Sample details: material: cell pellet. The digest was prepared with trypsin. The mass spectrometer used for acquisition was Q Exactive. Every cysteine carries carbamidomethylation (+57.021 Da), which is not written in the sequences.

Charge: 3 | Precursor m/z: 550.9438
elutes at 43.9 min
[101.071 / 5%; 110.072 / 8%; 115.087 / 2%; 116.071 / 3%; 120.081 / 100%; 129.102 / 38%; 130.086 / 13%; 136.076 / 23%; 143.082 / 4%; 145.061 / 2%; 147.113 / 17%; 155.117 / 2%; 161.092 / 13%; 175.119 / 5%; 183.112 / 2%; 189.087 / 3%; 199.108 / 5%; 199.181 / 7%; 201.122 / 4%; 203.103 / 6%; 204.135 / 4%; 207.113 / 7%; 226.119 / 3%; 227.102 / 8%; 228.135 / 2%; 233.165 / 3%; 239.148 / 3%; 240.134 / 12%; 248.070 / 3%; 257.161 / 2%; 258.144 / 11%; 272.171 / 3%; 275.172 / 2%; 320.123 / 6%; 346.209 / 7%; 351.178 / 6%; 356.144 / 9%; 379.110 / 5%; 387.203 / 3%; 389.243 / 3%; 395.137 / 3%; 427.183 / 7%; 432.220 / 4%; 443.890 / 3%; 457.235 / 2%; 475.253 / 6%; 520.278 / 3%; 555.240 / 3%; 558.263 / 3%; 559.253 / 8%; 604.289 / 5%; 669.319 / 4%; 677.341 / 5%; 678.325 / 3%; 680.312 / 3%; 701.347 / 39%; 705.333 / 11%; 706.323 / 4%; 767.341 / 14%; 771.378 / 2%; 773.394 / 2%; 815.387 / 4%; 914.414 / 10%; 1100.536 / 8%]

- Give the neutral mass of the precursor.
  The m/z less the proton mass (1.00728), all multiplied by 3, is 1649.810 Da.

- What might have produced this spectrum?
    QKDGFFLNPEEAQK, probability 0.99

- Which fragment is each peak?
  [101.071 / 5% a(1); 110.072 / 8% n/a; 115.087 / 2% n/a; 116.071 / 3% n/a; 120.081 / 100% Imm-F; 129.102 / 38% y(1)-H2O; 130.086 / 13% y(1)-NH3; 136.076 / 23% n/a; 143.082 / 4% n/a; 145.061 / 2% n/a; 147.113 / 17% y(1); 155.117 / 2% n/a; 161.092 / 13% n/a; 175.119 / 5% n/a; 183.112 / 2% n/a; 189.087 / 3% n/a; 199.108 / 5% internal PE-CO; 199.181 / 7% n/a; 201.122 / 4% n/a; 203.103 / 6% n/a; 204.135 / 4% n/a; 207.113 / 7% n/a; 226.119 / 3% n/a; 227.102 / 8% internal PE; 228.135 / 2% internal LN; 233.165 / 3% n/a; 239.148 / 3% b(2)-H2O; 240.134 / 12% b(2)-NH3; 248.070 / 3% n/a; 257.161 / 2% b(2); 258.144 / 11% y(2)-NH3; 272.171 / 3% n/a; 275.172 / 2% y(2); 320.123 / 6% internal DGF; 346.209 / 7% y(3); 351.178 / 6% y(6)^2; 356.144 / 9% internal PEE; 379.110 / 5% n/a; 387.203 / 3% n/a; 389.243 / 3% n/a; 395.137 / 3% n/a; 427.183 / 7% internal PEEA; 432.220 / 4% n/a; 443.890 / 3% n/a; 457.235 / 2% y(4)-H2O; 475.253 / 6% y(4); 520.278 / 3% n/a; 555.240 / 3% internal PEEAQ; 558.263 / 3% b(5)-H2O; 559.253 / 8% b(5)-NH3; 604.289 / 5% y(5); 669.319 / 4% n/a; 677.341 / 5% n/a; 678.325 / 3% n/a; 680.312 / 3% b(12)-NH3^2; 701.347 / 39% y(6); 705.333 / 11% b(6)-H2O; 706.323 / 4% b(6)-NH3; 767.341 / 14% n/a; 771.378 / 2% n/a; 773.394 / 2% n/a; 815.387 / 4% y(7); 914.414 / 10% n/a; 1100.536 / 8% n/a]

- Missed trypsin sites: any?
  The peptide has 1, after K2.

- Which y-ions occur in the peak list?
  y1, y2, y3, y4, y5, y6 and y7.